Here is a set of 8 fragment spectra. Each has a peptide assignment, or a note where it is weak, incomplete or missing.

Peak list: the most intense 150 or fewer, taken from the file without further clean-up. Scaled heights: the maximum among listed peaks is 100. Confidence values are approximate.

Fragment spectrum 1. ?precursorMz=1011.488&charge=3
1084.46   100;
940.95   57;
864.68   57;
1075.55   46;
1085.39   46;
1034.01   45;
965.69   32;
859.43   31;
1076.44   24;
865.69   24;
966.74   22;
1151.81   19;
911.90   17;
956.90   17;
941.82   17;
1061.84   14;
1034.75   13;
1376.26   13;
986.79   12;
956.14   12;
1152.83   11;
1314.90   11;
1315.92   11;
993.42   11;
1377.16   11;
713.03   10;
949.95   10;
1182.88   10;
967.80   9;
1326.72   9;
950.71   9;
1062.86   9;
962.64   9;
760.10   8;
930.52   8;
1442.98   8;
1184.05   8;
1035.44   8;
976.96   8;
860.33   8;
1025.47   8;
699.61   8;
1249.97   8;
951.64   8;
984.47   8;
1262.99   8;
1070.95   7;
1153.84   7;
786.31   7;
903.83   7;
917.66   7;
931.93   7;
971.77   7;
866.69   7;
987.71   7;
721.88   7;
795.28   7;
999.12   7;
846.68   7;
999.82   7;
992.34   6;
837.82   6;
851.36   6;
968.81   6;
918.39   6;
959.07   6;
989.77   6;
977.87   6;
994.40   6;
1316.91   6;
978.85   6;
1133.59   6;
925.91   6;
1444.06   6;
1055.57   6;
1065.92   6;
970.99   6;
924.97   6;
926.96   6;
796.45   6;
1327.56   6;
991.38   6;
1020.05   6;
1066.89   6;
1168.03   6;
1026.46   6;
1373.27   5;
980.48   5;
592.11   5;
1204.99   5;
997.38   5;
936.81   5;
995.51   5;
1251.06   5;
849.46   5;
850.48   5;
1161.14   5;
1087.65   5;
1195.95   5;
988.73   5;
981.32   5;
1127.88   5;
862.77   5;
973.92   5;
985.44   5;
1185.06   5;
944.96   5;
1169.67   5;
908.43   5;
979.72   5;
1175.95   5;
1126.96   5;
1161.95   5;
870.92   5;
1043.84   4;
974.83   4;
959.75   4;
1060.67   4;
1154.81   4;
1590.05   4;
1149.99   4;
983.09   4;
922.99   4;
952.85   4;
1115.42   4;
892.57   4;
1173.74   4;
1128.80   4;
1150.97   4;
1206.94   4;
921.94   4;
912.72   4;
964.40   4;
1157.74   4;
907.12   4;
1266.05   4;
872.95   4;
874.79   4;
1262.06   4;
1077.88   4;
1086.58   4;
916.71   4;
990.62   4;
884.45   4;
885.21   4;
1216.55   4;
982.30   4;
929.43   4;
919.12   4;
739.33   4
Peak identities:
y8+: 864.68
y9+ +T: 965.69
y10+ +W: 1151.81
y11+ +Y: 1314.90
b11+: 1182.88
b16++: 859.43
b17++ +Y: 940.95
b18++ +W: 1034.01
b19++ +T: 1084.46
b24++: 1326.72
b25++ +V: 1376.26
y8+ M+1: 865.69
y9+ M+1: 966.74
y10+ M+1: 1152.83
b11+ M+1: 1184.05
y11+ M+1: 1315.92
Plausible peptides: {"LALHGGHYSFVTGTFQ(+0.98)YWTPGSDKVDF as its M+1 isotope": 0.65, "LALHGGHYSFVTGTFQYWTPGSDKVDF as its M+2 isotope": 0.20}
Deamidation and a 13C precursor both add about 1 Da.

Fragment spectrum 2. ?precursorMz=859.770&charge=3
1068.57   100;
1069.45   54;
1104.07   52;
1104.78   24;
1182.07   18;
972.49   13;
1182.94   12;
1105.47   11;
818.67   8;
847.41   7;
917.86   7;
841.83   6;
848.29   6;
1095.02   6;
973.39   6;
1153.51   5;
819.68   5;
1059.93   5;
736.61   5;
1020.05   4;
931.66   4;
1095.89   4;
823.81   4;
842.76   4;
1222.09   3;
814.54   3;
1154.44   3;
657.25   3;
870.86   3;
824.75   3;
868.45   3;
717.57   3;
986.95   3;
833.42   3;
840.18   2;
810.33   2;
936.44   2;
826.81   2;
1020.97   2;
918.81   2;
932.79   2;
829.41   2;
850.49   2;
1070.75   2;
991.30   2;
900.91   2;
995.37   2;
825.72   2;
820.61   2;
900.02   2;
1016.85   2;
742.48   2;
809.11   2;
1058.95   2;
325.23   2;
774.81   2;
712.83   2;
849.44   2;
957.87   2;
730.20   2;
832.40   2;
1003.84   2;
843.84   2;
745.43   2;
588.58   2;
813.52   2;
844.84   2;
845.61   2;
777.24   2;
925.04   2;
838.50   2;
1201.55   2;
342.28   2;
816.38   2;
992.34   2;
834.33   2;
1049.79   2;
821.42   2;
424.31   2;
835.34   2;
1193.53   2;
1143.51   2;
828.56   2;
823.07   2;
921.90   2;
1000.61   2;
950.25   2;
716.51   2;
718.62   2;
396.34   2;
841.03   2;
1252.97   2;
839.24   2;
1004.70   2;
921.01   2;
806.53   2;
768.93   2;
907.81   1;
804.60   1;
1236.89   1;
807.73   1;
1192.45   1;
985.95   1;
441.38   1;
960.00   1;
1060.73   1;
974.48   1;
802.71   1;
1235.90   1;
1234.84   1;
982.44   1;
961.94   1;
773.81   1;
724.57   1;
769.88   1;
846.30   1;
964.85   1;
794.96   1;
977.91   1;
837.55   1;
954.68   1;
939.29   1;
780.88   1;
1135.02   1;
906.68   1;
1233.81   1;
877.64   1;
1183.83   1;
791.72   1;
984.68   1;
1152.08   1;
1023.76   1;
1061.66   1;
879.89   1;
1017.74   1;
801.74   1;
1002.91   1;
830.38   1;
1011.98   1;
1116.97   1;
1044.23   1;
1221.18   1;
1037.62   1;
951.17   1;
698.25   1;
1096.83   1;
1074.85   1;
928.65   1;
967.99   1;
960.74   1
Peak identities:
y19++: 1068.57
y20++ +A: 1104.07
y22++ +GV: 1182.07
b9+: 841.83
b9+ M+1: 842.76
Plausible peptides: {"VNGVAPGFVPTHFASYLTEN(+0.98)EAVR as its M+1 isotope": 0.90}
Modified residues: deamidation on N20
Chemical formula: C117H174N30O36
Protein's organism: Selaginella moellendorffii

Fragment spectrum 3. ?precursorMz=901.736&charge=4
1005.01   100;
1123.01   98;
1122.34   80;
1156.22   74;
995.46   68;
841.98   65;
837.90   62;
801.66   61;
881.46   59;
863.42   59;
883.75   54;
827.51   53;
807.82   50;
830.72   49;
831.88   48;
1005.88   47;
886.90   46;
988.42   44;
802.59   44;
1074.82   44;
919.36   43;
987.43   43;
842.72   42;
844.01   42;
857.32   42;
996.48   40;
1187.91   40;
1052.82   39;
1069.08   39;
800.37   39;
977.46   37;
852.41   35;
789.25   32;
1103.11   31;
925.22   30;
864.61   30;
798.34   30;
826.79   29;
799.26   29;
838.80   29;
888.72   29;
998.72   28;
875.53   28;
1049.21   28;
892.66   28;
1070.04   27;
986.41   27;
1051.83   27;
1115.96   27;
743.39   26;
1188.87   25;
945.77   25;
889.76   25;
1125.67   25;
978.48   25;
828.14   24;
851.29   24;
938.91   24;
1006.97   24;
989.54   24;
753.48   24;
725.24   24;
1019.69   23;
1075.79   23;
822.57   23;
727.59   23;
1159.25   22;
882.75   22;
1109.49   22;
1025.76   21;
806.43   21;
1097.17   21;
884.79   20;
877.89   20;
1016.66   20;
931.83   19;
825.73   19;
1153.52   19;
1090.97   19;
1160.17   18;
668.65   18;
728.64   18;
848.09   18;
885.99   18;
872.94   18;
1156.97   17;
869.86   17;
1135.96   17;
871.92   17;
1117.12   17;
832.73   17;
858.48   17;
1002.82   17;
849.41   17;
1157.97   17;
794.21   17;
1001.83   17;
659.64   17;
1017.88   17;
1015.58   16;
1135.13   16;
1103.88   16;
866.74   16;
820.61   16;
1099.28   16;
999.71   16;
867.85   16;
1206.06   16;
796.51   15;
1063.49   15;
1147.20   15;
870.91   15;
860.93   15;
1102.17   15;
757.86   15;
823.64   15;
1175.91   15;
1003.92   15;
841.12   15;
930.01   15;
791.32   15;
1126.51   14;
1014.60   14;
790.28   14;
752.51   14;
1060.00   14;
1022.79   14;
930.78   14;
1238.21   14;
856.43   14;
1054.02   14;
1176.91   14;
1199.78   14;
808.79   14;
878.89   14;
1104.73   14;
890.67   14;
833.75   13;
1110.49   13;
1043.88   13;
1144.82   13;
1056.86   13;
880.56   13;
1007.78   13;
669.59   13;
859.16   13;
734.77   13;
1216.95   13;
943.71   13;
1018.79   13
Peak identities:
y19++: 1005.01
y20++ +K: 1069.08
Plausible peptides: {"HTGYTLLDDISHLKPALLPSN(+0.98)KLEDGEDVIGIK as its M+1 isotope": 0.25, "HTGYTLLDDISHLKPALLPSNKLEDGEDVIGIK as its M+2 isotope": 0.10}
Deamidation and a 13C precursor both add about 1 Da.

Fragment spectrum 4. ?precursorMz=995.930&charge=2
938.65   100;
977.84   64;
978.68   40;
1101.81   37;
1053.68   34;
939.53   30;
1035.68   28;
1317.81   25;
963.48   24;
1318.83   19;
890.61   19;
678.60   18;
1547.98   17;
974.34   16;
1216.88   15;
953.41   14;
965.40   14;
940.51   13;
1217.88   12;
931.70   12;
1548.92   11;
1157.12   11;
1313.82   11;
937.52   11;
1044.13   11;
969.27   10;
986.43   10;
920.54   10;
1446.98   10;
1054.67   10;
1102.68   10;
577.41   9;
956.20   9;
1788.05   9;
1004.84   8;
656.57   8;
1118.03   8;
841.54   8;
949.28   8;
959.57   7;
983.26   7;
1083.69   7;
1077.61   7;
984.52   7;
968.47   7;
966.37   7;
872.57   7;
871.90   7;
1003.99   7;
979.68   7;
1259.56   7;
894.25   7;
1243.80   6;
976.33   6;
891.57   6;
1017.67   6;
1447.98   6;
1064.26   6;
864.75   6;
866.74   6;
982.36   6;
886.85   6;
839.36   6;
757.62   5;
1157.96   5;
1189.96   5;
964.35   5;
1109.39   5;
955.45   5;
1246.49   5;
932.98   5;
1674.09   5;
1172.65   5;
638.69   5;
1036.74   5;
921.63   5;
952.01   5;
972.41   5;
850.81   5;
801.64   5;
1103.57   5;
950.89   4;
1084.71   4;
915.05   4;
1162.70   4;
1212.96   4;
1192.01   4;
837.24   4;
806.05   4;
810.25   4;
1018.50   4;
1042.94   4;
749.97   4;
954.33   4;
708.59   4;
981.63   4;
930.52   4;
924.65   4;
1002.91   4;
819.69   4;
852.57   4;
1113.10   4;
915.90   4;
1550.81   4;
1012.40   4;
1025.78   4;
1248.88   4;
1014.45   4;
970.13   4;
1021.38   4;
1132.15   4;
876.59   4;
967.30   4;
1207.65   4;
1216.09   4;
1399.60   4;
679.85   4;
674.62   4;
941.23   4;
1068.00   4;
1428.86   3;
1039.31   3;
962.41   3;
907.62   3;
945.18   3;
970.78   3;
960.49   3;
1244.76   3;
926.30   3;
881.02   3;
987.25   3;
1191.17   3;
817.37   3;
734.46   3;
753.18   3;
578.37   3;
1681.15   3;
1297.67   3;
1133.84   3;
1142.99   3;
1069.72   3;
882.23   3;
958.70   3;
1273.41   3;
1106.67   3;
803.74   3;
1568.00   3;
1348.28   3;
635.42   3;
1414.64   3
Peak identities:
y6+: 577.41
y7+ +T: 678.60
y8+ +Y: 841.54
y9+ +P: 938.65
y10+ +Y: 1101.81
y11+ +D: 1216.88
y12+ +T: 1317.81
y13+ +E: 1446.98
y14+ +T: 1547.98
b7+: 674.62
b9+ +TD: 890.61
b10+ +Y: 1053.68
b12+ +PY: 1313.82
b17+: 1788.05
y10-H2O+: 1083.69
y13-H2O+: 1428.86
b7-H2O+: 656.57
b8-H2O+: 757.62
b9-H2O+: 872.57
b10-H2O+: 1035.68
b15-H2O+: 1568.00
y6+ M+1: 578.37
b9+ M+1: 891.57
y9+ M+1: 939.53
b10-H2O+ M+1: 1036.74
b10+ M+1: 1054.67
y10+ M+1: 1102.68
y11+ M+1: 1217.88
y12+ M+1: 1318.83
y13+ M+1: 1447.98
y14+ M+1: 1548.92
Plausible peptides: {"SGGLETETDYPYTGNSN(+0.98)GK": 0.75, "SGGLETETDYPYTGN(+0.98)SNGK": 0.20}
Localization is not certain.

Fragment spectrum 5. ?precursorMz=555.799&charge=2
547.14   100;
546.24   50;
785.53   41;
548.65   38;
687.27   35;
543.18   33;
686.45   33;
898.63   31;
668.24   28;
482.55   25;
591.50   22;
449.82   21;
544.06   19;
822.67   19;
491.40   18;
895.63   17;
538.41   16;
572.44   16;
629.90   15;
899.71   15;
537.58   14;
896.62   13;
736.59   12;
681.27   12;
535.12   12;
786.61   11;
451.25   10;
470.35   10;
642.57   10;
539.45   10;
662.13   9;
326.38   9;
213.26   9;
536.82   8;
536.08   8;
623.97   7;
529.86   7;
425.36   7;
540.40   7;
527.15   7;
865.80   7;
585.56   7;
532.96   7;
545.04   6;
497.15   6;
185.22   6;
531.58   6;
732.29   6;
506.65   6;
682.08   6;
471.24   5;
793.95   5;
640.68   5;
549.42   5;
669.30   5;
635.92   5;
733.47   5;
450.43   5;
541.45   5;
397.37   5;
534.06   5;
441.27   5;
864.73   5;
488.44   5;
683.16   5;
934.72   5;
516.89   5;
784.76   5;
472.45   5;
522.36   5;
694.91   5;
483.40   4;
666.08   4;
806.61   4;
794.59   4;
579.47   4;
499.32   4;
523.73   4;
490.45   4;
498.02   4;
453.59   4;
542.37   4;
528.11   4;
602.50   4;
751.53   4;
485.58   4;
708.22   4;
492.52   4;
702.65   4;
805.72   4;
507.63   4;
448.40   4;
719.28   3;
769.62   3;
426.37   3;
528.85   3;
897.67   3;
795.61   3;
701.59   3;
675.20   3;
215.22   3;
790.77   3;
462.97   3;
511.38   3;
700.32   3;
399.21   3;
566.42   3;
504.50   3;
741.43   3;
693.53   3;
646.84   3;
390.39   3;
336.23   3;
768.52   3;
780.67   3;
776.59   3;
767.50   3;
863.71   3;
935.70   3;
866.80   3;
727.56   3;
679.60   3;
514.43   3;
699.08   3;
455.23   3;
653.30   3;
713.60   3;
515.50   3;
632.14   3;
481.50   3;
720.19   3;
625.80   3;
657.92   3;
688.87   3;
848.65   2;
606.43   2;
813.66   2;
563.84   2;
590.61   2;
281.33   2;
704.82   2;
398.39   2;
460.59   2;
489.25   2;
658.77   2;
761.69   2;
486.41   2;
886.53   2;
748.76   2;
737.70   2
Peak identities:
y6+: 572.44
y7+ +N: 686.45
y8+ +V: 785.53
y9++ +I: 449.82
b3+ +VLI: 326.38
y8-H2O+: 767.50
b7-H2O+: 736.59
y2+ or b2+: 213.26
y9+ or b9+: 898.63
precursor-H2O++: 547.14
b7-H2O+ M+1: 737.70
y8+ M+1: 786.61
Plausible peptides: {"VLIVNTNSGGH": 0.99}
Modified residues: none
Chemical formula: C47H79N15O16

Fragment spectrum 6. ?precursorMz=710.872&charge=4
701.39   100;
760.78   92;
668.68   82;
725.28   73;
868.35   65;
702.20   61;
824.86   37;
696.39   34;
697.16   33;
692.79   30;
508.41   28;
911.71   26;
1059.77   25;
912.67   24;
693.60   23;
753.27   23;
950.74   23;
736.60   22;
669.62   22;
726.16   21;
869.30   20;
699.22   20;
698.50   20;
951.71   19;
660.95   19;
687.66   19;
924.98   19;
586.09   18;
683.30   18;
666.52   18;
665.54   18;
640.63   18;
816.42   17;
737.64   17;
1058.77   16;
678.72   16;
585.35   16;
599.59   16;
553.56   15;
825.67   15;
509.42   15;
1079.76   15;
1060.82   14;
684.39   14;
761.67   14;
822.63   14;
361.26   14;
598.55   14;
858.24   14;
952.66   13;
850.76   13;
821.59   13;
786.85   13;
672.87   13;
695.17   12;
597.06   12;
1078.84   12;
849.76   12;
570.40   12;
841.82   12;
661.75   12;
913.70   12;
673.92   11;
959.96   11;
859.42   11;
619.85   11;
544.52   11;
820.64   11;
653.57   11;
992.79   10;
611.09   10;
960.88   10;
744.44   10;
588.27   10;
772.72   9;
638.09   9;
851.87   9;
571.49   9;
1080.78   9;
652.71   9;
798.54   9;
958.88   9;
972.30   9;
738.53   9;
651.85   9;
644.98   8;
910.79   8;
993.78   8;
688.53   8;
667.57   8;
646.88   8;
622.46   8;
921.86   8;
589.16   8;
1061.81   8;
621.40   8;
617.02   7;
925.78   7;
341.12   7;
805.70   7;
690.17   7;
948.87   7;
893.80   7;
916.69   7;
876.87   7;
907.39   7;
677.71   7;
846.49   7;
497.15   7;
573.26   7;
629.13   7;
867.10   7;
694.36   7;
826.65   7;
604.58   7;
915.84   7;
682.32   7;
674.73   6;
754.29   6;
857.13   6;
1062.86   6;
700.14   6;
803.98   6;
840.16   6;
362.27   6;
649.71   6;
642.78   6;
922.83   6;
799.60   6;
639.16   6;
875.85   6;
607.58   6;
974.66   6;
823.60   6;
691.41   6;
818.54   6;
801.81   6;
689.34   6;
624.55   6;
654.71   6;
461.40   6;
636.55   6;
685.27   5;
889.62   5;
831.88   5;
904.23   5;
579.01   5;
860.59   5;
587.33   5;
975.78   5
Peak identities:
y11++: 668.68
y13++ +AI: 760.78
y14++ +Q: 824.86
y15++ +S: 868.35
y17++ +AL: 959.96
b6+: 622.46
b11++: 553.56
b12++ +S: 597.06
b13++ +Q: 660.95
b14++ +A: 696.39
Plausible peptides: {"VNHLASSIVALSQAIPFFHAGEDM(+15.99)LR as its M+1 isotope": 0.98}
Modified residues: oxidation on M24
Chemical formula: C127H199N35O37S

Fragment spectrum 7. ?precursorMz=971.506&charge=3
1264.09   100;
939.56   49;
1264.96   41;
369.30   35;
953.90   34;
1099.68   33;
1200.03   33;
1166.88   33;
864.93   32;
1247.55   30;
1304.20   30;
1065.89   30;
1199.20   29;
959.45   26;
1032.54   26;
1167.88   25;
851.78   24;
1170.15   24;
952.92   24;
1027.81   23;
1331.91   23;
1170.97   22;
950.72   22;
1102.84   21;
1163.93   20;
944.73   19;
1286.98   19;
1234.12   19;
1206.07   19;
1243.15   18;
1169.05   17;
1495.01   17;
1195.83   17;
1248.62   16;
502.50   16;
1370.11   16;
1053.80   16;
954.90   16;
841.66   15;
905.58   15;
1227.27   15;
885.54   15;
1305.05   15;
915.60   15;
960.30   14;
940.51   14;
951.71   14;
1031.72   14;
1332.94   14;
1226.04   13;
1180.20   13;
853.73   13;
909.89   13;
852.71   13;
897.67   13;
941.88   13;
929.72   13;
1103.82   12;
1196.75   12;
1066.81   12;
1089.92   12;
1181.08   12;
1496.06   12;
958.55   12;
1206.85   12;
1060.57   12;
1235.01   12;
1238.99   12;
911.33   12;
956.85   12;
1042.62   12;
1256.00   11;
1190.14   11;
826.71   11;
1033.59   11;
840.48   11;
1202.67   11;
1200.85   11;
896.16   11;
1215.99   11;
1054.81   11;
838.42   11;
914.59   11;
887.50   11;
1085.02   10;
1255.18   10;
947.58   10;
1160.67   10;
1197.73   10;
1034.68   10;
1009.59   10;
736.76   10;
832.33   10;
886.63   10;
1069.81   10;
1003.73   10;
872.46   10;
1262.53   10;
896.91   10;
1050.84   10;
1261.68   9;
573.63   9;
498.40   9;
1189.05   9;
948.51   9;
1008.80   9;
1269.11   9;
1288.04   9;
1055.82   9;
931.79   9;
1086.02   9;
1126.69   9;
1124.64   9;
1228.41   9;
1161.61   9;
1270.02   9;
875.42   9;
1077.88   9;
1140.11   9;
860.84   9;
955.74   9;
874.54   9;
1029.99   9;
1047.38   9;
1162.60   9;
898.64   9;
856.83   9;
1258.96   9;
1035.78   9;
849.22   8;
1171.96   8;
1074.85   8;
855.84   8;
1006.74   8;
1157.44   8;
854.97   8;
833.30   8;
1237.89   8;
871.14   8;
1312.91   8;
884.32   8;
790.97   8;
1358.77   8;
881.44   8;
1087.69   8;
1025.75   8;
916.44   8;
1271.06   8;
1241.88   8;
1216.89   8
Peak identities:
y4+: 502.50
y5+ +A: 573.63
y6+ +Y: 736.76
y7+ +D: 851.78
y8+ +V: 950.72
y10+ +TD: 1166.88
y11+ +A: 1237.89
y16++: 849.22
b9+: 1003.73
b10+ +V: 1102.84
b11+ +L: 1215.99
b12+ +A: 1286.98
b23++: 1206.07
b25++ +TI: 1312.91
b17-H2O++: 864.93
b24-H2O++: 1247.55
y7+ M+1: 852.71
y8+ M+1: 951.71
b10+ M+1: 1103.82
y10+ M+1: 1167.88
b11+ M+1: 1216.89
b12+ M+1: 1288.04
Plausible peptides: {"SLNIFNSNLVLASAETATDVDYATILR as its M+1 isotope": 0.90}
Modified residues: none
Chemical formula: C128H207N33O44
Protein's organism: Selaginella moellendorffii

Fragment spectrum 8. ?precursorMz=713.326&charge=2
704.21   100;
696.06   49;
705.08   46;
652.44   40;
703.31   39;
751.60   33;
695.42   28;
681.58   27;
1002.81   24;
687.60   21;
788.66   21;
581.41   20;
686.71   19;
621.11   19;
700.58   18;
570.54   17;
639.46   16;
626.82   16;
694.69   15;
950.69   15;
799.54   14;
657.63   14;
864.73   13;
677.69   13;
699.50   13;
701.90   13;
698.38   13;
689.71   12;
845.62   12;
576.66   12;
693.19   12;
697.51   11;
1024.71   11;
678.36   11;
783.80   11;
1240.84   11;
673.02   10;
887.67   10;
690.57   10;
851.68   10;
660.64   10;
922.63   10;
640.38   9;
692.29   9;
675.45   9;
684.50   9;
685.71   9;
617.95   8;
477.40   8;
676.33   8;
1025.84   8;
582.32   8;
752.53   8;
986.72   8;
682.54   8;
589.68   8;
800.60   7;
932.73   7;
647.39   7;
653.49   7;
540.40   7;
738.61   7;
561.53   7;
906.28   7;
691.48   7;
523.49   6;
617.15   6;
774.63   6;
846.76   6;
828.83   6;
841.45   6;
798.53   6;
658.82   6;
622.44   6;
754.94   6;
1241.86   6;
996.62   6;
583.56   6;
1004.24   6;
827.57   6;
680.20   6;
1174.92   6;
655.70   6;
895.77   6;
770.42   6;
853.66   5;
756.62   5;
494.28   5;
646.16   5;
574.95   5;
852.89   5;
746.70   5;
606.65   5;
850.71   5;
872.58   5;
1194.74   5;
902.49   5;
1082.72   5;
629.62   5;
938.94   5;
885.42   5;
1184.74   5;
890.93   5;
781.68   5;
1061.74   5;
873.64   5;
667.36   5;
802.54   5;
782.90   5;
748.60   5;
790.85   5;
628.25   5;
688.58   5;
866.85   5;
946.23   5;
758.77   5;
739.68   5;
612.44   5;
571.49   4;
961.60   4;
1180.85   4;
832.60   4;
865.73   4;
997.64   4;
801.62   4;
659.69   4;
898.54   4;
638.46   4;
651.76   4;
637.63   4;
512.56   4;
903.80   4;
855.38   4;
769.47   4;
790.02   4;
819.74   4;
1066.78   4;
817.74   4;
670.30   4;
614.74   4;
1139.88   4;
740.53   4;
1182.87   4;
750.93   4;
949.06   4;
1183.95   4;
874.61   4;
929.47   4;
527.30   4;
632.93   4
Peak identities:
y5+: 581.41
y6+ +A: 652.44
y7+ +V: 751.60
y8+ +I: 864.73
y9+ +W(+31.99): 1082.72
y11+ +GT: 1240.84
y11++: 621.11
b6+: 675.45
b7+ +V: 774.63
b8+ +A: 845.62
b11+ +SM(+15.99)D: 1194.74
b8-H2O+: 827.57
precursor-H2O++: 704.21
y5+ M+1: 582.32
y6+ M+1: 653.49
y7+ M+1: 752.53
b8+ M+1: 846.76
y8+ M+1: 865.73
y11+ M+1: 1241.86
Plausible peptides: {"GQGTW(+31.99)IVASM(+15.99)DGR": 0.90}
Modified residues: dioxidation on W5 and oxidation on M10
Chemical formula: C58H92N18O22S

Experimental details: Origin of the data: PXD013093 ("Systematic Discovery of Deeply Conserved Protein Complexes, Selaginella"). Species of origin: Selaginella moellendorffii. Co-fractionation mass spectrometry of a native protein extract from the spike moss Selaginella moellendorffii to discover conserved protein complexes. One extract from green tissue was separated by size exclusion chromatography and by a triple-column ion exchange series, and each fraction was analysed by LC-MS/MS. Peptides were generated by digestion with trypsin. Instrument | Orbitrap Fusion Lumos. Fragments were measured at unit resolution, so match them within 0.5 m/z.